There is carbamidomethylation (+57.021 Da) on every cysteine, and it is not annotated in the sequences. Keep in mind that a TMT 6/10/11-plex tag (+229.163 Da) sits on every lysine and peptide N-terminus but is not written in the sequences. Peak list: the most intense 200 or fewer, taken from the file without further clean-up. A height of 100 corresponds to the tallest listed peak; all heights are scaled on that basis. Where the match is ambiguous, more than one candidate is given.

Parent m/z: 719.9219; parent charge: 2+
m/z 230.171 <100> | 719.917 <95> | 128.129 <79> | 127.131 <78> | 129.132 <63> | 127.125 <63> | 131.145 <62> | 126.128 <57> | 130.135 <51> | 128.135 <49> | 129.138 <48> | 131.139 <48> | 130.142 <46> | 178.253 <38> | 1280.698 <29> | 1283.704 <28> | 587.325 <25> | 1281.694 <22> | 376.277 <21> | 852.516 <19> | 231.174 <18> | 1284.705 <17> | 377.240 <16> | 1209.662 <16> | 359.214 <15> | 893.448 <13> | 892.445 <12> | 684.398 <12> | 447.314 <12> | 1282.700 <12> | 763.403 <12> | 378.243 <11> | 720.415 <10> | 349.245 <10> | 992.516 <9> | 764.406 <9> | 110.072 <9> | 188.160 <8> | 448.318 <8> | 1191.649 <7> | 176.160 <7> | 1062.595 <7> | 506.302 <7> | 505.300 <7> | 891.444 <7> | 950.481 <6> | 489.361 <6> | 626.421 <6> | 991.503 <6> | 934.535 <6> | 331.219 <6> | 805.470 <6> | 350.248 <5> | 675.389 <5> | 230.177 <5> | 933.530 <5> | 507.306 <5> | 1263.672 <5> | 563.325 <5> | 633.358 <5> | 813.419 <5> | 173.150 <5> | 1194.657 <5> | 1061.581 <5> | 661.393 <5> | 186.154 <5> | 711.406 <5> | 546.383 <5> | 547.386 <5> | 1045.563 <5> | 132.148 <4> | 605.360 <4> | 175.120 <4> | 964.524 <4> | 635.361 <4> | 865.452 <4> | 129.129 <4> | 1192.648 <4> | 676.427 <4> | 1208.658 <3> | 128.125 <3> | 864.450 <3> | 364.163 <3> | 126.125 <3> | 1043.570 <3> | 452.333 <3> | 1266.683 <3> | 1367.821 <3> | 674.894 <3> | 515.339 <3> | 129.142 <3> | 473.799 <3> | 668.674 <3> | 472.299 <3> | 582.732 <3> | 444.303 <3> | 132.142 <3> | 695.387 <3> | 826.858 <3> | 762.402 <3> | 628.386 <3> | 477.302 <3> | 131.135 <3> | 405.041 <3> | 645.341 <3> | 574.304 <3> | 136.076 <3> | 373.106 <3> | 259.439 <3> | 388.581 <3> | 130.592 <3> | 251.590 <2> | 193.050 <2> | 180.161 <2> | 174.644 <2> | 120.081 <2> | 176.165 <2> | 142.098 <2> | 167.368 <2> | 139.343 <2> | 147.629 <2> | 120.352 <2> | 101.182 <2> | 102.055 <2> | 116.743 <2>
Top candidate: ELDPEHLK (98%)
Modified residues: only the fixed ones
Chemical formula: C59[13C]8H109N13[15N]2O19
Monoisotopic mass: 1437.8233 Da
Precursor error: +4.1 ppm
Cleavages seen: 6 of 7
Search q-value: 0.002
Species: Desulfitobacterium hafniense
Observed mass: 1437.829 Da
Order not fixed by the main ion series: P4-E5
Interpreted peaks: {"376.277": "y1 +K", "489.361": "y2 +L", "626.421": "y3 +H", "852.516": "y5 +PE", "359.214": "b1 +E", "472.299": "b2 +L", "587.325": "b3 +D", "813.419": "b5 +PE", "950.481": "b6 +H", "1045.563": "b7-H2O", "331.219": "a1", "444.303": "a2", "711.406": "p-NH3 2+", "719.917": "p 2+", "364.163": "internal PEH", "102.055": "Imm-E", "110.072": "Imm-H", "230.171": "tag ion", "126.125": "tag reporter", "126.128": "tag reporter", "127.125": "tag reporter", "127.131": "tag reporter", "128.125": "tag reporter", "128.129": "tag reporter", "128.135": "tag reporter", "129.129": "tag reporter", "129.132": "tag reporter", "129.138": "tag reporter", "129.142": "tag reporter", "130.135": "tag reporter", "130.142": "tag reporter", "131.135": "tag reporter", "131.139": "tag reporter", "131.145": "tag reporter", "132.142": "tag reporter isotope", "132.148": "tag reporter isotope", "231.174": "tag ion isotope", "720.415": "p 2+ isotope"}
Probable second peptide in the scan: FQGAEEVKA, charge 2, m/z 718.91; its peaks: y2 447.314, b2 505.300, y3 546.383, b4 633.358, b5 762.402, b6 891.444

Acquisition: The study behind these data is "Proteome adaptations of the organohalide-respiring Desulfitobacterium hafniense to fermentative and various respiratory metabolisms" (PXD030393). The analysed material came from Desulfitobacterium hafniense DCB-2. Sample conditions: strain: DCB-2; material: cells; extract: OFF-Gel peptide fraction; fraction: 02. Digestion of the proteins employed trypsin. The instrument was Orbitrap Fusion Lumos, and the fragmentation method was HCD.